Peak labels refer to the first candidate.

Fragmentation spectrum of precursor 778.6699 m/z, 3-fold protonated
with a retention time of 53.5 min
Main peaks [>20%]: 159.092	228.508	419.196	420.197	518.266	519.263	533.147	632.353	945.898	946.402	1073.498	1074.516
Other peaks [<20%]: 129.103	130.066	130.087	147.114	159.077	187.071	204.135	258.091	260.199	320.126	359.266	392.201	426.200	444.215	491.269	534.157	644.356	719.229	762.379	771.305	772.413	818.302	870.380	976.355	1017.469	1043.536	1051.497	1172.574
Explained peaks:
147.11 y1+
644.36 y5+
772.41 y7+
1073.50 y10+
1172.57 y11+
945.90 y16++
444.22 b5+
976.36 b9+
130.09 y1-NH3+
426.20 b5-H2O+
129.10 a2+
533.15 internal PC(cam)C(cam)D
719.23 internal PC(cam)C(cam)DW
818.30 internal PC(cam)C(cam)DWV
159.09 Imm-W
946.40 y16++ 13C
Assignment: VGTGEPC(cam)C(cam)DWVGDEGAGH(cam)FVK - outside chance
Neutral mass: 2332.988 Da

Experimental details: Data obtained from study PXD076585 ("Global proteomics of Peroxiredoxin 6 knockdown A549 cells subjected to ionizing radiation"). Sample species: Homo sapiens. Conditions of this sample: strain: A549; material: cells. The enzyme used for digestion was trypsin. Mass spectrometer Orbitrap Exploris 480, fragmentation HCD.